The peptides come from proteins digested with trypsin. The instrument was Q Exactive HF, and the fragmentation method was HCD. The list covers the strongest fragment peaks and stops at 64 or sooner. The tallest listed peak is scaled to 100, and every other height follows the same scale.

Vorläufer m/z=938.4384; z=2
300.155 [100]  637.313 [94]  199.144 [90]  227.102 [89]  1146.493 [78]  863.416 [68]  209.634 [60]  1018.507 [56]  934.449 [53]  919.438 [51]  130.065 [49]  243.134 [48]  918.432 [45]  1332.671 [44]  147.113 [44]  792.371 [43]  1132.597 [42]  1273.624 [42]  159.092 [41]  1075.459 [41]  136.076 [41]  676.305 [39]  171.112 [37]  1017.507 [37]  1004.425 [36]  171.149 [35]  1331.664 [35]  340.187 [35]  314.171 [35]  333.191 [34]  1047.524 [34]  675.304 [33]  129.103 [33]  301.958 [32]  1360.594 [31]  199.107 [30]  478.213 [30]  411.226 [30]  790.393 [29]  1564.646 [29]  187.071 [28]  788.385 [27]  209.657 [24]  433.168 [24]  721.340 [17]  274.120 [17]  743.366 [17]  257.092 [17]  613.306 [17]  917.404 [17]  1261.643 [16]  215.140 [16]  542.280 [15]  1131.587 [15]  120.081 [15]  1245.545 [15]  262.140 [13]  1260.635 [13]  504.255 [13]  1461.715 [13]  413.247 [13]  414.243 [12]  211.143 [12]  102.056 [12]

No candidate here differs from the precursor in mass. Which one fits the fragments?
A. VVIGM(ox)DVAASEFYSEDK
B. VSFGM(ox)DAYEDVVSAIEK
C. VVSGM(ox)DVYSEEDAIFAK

Pick A, VVIGM(ox)DVAASEFYSEDK. Matching the b and y ions to the spectrum gives 9 for A, 1 for B and 2 for C.

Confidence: secure
Fragment ions:
imm. E 102.056
imm. F 120.081
y(1)-H2O 129.103
imm. Y 136.076
y(1) 147.113
a(2) 171.149
b(2) 199.144
y(2) 262.140
y(4) 478.213
b(6)-H2O 613.306
y(8) 1004.425
y(9) 1075.459
y(10) 1146.493
y(12) 1360.594
y(14) 1564.646